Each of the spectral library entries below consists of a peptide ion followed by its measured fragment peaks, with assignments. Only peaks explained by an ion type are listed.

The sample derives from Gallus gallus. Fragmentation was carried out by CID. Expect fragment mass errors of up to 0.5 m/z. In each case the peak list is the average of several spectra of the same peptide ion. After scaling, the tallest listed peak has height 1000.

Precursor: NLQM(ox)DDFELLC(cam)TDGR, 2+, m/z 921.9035
608.3 / 1000 (y5)
721.4 / 536 (y6)
808.6 / 403 (y13^2)
834.4 / 349 (y7)
1235.4 / 327 (b10)
1218.4 / 249 (b10-NH3)
963.5 / 198 (y8)
609.3 / 196 (y5 13C)
1487.5 / 183 (y12)
1122.4 / 172 (b9)
1236.4 / 168 (b10 13C)
448.3 / 164 (y4)
1105.3 / 142 (b9-NH3)
1219.4 / 133 (b10-NH3 13C)
722.4 / 125 (y6 13C)
1110.5 / 122 (y9)
835.5 / 121 (y7 13C)
1340.5 / 114 (y11)
992.3 / 114 (b8-NH3)
1395.4 / 106 (b11)
1009.3 / 105 (b8)
1488.5 / 104 (y12 13C)
1217.4 / 94 (b10-H2O)
1225.5 / 93 (y10)
880.3 / 83 (b7)
1106.4 / 81 (b9-NH3 13C)
1611.5 / 81 (b13)
865.1 / 79 (y14^2)
591.3 / 76 (y5-NH3)
964.5 / 74 (y8 13C)
1123.3 / 73 (b9 13C)
863.4 / 71 (b7-NH3)
1396.4 / 69 (b11 13C)
991.3 / 69 (b8-H2O)
1378.6 / 65 (b11-NH3)
1341.5 / 64 (y11 13C)
1111.6 / 64 (y9 13C)
733.2 / 55 (b6)
881.4 / 53 (b7 13C)
1612.6 / 52 (b13 13C)
1226.6 / 47 (y10 13C)
347.2 / 44 (y3)
993.3 / 43 (b8-NH3 13C)
Posterior probability: 0.99

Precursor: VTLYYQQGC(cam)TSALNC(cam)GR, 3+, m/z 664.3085
619.4 / 1000 (y5)
506.3 / 932 (y4)
743.3 / 541 (b13^2)
677.7 / 458 (b12-H2O^2)
612.5 / 353 (y11^2)
758.0 / 307 (y13^2)
690.4 / 279 (y6)
642.4 / 277 (b11-H2O^2)
896.2 / 246 (y15^2)
686.9 / 224 (b12^2)
640.2 / 216 (b5)
777.4 / 202 (y7)
548.3 / 185 (y10^2 or b9-H2O^2)
620.4 / 174 (y5 13C)
392.3 / 165 (y3)
878.4 / 165 (y8)
880.6 / 161 (b15^2)
622.3 / 156 (b5-H2O)
768.3 / 155 (b6)
839.5 / 139 (y14^2)
477.2 / 124 (b4 or b8^2)
507.3 / 109 (y4 13C)
1372.5 / 105 (b12)
734.5 / 98 (b13-H2O^2)
651.4 / 96 (b11^2)
607.8 / 94 (b10^2)
800.4 / 85 (b14^2)
439.8 / 67 (y8^2)
1113.4 / 65 (b9)
641.3 / 64 (b5 13C)
691.4 / 61 (y6 13C)
1373.5 / 55 (b12 13C)
389.3 / 54 (y7^2)
310.3 / 53 (y5^2)
1214.4 / 51 (b10)
778.4 / 48 (y7 13C)
Posterior probability: 0.99